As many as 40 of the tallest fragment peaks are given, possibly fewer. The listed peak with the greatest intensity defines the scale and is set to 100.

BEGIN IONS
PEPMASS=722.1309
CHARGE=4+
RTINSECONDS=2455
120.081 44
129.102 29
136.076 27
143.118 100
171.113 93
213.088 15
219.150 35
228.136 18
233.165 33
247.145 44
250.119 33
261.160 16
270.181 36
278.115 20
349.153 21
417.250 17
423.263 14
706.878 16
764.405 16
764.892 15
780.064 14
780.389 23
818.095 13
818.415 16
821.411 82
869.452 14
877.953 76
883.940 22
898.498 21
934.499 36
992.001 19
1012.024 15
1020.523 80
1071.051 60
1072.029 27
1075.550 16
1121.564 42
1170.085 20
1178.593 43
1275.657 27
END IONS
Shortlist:
  AVVFLNTTGDILNDEEQKAFEKYIK (prob. 99%)
PTMs: none; Molecular formula: C131H205N31O42; Precursor error: +3.0 ppm; Explained intensity: 79%; Bond coverage: 14 of 24; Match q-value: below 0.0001; From protein: Crp/FNR family transcriptional regulator (Celly_2570, F0RIP3); Organism: Cellulophaga lytica; Measured neutral mass: 2884.494 Da
Ion assignments: 423.263 y3 +YIK | 898.498 y7 | 706.878 y11^2+ | 821.411 y13^2+ +ND | 877.953 y14^2+ +L | 934.499 y15^2+ +I | 992.001 y16^2+ +D | 1020.523 y17^2+ +G | 1071.051 y18^2+ +T | 1121.564 y19^2+ +T | 1178.593 y20^2+ +N | 171.113 b2 +AV | 270.181 b3 +V | 417.250 b4 +F | 129.102 y1-18 | 869.452 y14-17^2+ | 1012.024 y17-17^2+ | 1170.085 y20-17^2+ | 143.118 a2 | 219.150 int VF-28 | 228.136 int LN | 233.165 int FL-28 | 247.145 int VF | 261.160 int FL | 120.081 immonium F | 136.076 immonium Y

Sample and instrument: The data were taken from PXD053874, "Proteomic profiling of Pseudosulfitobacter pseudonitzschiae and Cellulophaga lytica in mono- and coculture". The study's record names Cellulophaga lytica and Pseudosulfitobacter pseudonitzschiae. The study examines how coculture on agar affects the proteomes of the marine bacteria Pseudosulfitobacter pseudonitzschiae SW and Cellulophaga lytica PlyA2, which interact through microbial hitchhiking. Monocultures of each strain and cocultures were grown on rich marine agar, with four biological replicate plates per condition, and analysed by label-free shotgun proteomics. Experimental condition: material: cells from agar colonies; medium: RMAR agar (1.2% agar). Protease used: trypsin. The measurements used Orbitrap Exploris 480 as the mass spectrometer and HCD for fragmentation.